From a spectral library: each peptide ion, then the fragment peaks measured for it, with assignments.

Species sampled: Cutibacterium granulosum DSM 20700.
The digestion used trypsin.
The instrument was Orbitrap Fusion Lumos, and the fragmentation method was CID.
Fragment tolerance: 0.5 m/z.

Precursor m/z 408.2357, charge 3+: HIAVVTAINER
147.13 ... 2.4
233.12 ... 2.2 b2-H2O
251.10 ... 20.5 b2
252.08 ... 4.0
257.86 ... 2.1
260.75 ... 2.5 b5(2+)
266.24 ... 8.6 y4(2+)
275.20 ... 13.2
276.22 ... 3.0
288.04 ... 2.4
301.83 ... 17.7 y5(2+)
304.21 ... 5.8
311.34 ... 18.2 b6(2+)
337.82 ... 58.9 b7-H2O(2+)
343.39 ... 4.4
346.76 ... 46.5 b7(2+)
352.30 ... 24.4 y6(2+)
360.30 ... 5.2
386.75 ... 21.9
389.15 ... 4.3
390.15 ... 11.0
394.55 ... 3.7
396.65 ... 7.3
399.17 ... 4.0
401.34 ... 5.9
402.38 ... 61.9
418.21 ... 96.4 y3
419.25 ... 16.3 y3 M+1
420.33 ... 2.2
421.27 ... 18.2 b4
422.30 ... 6.8 b4 M+1
442.38 ... 3.7
454.30 ... 2.3
460.37 ... 2.5 b9(2+)
474.35 ... 9.9
486.34 ... 20.1
487.34 ... 3.4
492.14 ... 2.3
503.28 ... 5.8
506.29 ... 2.3
514.29 ... 4.2 y4-NH3
515.55 ... 3.2
519.27 ... 2.6
520.35 ... 55.6 b5
521.40 ... 13.1 b5 M+1
522.36 ... 2.2
524.81 ... 2.1 b10(2+)
531.31 ... 100.0 y4
532.32 ... 19.8 y4 M+1
538.29 ... 2.9
539.38 ... 2.3
547.42 ... 2.9
602.34 ... 41.1 y5
603.37 ... 17.2 y5 M+1
604.32 ... 3.3
621.41 ... 22.4 b6
622.35 ... 6.5 b6 M+1
670.55 ... 2.5
674.36 ... 4.1
692.40 ... 54.0 b7
693.45 ... 15.7 b7 M+1
694.36 ... 3.1
703.43 ... 17.8 y6
704.48 ... 4.2 y6 M+1
Estimated probability: 99%

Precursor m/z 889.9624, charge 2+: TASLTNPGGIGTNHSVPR
272.18 ... 11.6 y2
283.20 ... 5.7
371.30 ... 7.5 y3
438.33 ... 6.2
440.13 ... 6.7
446.27 ... 5.4 a5
458.31 ... 13.2 y4
534.23 ... 6.7
535.34 ... 5.4
552.28 ... 6.7
553.36 ... 6.9
570.28 ... 9.7 b6-H2O
571.24 ... 9.9 b6-NH3
588.47 ... 9.5 b6
595.37 ... 15.1 y5
596.52 ... 6.4
659.37 ... 12.5
660.44 ... 6.7
662.42 ... 6.9
665.32 ... 8.9
667.18 ... 7.8
683.34 ... 5.7
686.48 ... 6.7
706.41 ... 5.9
709.44 ... 6.1 y6
725.21 ... 6.4
726.49 ... 6.6
743.70 ... 5.8
744.38 ... 11.2
760.93 ... 7.4
762.31 ... 5.5
774.38 ... 10.1
798.14 ... 6.5
800.54 ... 6.5
804.46 ... 22.8
824.50 ... 25.2
825.70 ... 10.6
826.54 ... 99.7
840.18 ... 6.6
845.04 ... 7.8
846.46 ... 5.4
850.18 ... 7.7
859.50 ... 5.4
862.54 ... 5.8
865.76 ... 9.5
867.50 ... 41.4 y8
868.46 ... 10.2 y8 M+1
869.47 ... 10.2
872.53 ... 61.1
873.56 ... 13.4
875.78 ... 8.3
881.40 ... 37.6 precursor-H2O(2+)
882.14 ... 11.6
914.95 ... 9.5
1006.79 ... 6.2
1037.67 ... 7.7 y10
1094.60 ... 11.4 y11
1191.77 ... 100.0 y12
1192.72 ... 59.5 y12 M+1
1193.69 ... 24.4
1305.79 ... 27.0 y13
1407.82 ... 6.2
1507.80 ... 19.8 b16
1508.86 ... 17.5 b16 M+1
Estimated probability: 99%

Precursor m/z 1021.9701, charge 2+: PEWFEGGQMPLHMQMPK
413.23 ... 20.1 b3
464.29 ... 6.9
503.20 ... 9.8 y4
514.24 ... 7.5
519.07 ... 7.9
532.25 ... 8.3 a4
560.22 ... 7.9 b4
634.34 ... 37.7 y5
689.35 ... 39.4 b5
690.26 ... 13.7 b5 M+1
705.33 ... 8.4 b12(2+)
723.60 ... 8.0
738.33 ... 17.5
739.08 ... 10.6
771.36 ... 32.3 y6
773.23 ... 7.7
818.25 ... 9.6
819.37 ... 7.2
835.19 ... 7.9 b14(2+)
835.91 ... 8.7
845.75 ... 7.0
897.42 ... 8.6
901.37 ... 10.4
909.29 ... 26.3 y15(2+)
910.56 ... 8.0
931.48 ... 12.4 b8
932.60 ... 10.1
947.49 ... 10.4
962.52 ... 7.3
964.61 ... 10.9 y16-H2O(2+) or y8-NH3
981.62 ... 100.0 y8
982.62 ... 63.7 y8 M+1
983.59 ... 10.3
1013.55 ... 17.7
1044.48 ... 20.2 b9-H2O
1045.46 ... 13.7
1046.46 ... 8.6
1054.38 ... 12.6
1062.53 ... 14.2 b9
1063.47 ... 7.1 b9 M+1
1112.61 ... 39.6 y9
1113.72 ... 22.7 y9 M+1
1114.62 ... 14.9
1204.29 ... 7.8
1223.64 ... 8.8 y10-NH3
1241.67 ... 10.6
1297.63 ... 18.7 y11
1299.89 ... 8.6
1319.71 ... 9.9
1354.70 ... 36.0 y12
1355.73 ... 49.3
1356.79 ... 15.5
1409.81 ... 7.7 b12
1410.70 ... 19.0
1483.76 ... 21.4 y13
1485.02 ... 21.4
1486.03 ... 11.6
1541.79 ... 9.0
1545.68 ... 7.4
1630.82 ... 11.3 y14
1631.74 ... 11.0 y14 M+1
1799.85 ... 19.4 b15
1800.94 ... 19.0 b15 M+1
1801.94 ... 12.9
Estimated probability: 99%